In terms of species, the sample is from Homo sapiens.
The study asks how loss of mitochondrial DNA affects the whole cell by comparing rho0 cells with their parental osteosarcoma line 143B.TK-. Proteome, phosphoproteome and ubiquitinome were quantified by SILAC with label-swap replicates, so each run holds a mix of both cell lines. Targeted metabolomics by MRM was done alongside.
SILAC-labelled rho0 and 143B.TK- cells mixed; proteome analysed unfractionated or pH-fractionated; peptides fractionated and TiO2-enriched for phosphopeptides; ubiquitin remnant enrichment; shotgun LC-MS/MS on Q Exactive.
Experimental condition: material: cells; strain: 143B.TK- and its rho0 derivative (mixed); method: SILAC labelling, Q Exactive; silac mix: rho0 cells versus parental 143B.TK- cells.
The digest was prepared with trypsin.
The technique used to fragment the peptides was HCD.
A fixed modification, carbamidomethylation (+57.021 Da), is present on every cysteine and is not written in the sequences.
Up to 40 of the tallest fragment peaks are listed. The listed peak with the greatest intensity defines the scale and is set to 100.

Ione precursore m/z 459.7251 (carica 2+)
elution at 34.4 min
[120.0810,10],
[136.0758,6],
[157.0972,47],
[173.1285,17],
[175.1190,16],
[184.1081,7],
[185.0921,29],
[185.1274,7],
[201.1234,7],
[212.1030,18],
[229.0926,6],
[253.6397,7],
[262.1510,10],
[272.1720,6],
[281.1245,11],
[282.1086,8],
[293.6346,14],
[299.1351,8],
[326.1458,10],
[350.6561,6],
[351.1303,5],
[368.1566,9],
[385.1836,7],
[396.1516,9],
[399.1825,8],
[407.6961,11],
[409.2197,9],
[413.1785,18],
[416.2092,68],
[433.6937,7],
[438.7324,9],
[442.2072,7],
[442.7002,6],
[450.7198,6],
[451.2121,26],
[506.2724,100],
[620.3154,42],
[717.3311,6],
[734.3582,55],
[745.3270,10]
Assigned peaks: 120.0810 (immonium F), 157.0972 (a2+), 175.1190 (y1+), 184.1081 (int PN-CO), 185.0921 (b2+), 212.1030 (int PN), 229.0926 (int NN), 253.6397 (y4++), 262.1510 (y2+), 281.1245 (b3-H2O+), 282.1086 (b3-NH3+), 299.1351 (b3+), 326.1458 (int PNN), 385.1836 (a4+), 396.1516 (b4-NH3+), 407.6961 (y7-NH3++), 409.2197 (y3+), 413.1785 (b4+), 416.2092 (y7++), 450.7198 (precursor-H2O++), 451.2121 (precursor-NH3++), 506.2724 (y4+), 620.3154 (y5+), 717.3311 (y6-NH3+), 734.3582 (y6+)
Proposed peptide: SPNNPFSR (confident)
Molecular formula: C39H59N13O13
Explained intensity: 82%
Protein: Transcription termination factor 2 (TTF2, Q9UNY4)
Location: 883-890
Protein's organism: Homo sapiens